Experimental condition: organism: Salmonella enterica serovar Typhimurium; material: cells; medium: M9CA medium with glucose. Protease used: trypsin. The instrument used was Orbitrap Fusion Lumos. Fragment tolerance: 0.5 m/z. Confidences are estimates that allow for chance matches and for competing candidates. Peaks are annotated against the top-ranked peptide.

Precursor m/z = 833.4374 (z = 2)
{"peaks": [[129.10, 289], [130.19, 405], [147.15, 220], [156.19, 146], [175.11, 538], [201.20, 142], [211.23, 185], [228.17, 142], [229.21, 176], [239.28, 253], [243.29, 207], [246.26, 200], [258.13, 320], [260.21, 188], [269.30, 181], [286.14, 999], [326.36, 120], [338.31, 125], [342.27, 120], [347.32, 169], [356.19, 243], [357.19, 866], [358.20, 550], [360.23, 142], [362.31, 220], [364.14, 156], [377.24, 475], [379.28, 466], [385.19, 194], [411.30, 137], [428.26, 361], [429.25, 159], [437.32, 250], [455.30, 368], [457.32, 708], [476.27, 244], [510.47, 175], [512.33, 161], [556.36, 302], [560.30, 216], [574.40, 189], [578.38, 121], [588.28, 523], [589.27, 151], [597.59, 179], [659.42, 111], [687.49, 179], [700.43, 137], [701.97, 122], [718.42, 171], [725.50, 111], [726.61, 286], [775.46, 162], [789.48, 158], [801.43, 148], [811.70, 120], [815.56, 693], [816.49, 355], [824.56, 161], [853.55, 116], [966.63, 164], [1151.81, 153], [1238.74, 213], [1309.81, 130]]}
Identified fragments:
| m/z | ion |
|---|---|
| 129.10 | y1-H2O |
| 130.19 | a1 |
| 147.15 | y1 |
| 243.29 | y2-NH3 |
| 258.13 | a2 |
| 260.21 | y2 |
| 286.14 | b2 |
| 357.19 | b3 |
| 411.30 | b4-NH3 |
| 428.26 | b4 |
| 510.47 | y4 |
| 700.43 | b7 |
| 725.50 | y6 |
| 824.56 | precursor-H2O++ |
| 853.55 | y7 |
| 966.63 | y8 |
| 1151.81 | y10 |
| 1238.74 | y11 |
| 1309.81 | y12 |
Proposed sequence: [Delta:H(2)C(2)]-MQAASGQLQQSHLLK, probability 0.85
Theoretical neutral mass: 1664.8668 Da
Cleavages seen: 10 of 14
Observed mass: 1664.860 Da
Stretches of unproven order: M1-Q2, G6-Q7, Q10-S11, H12-L13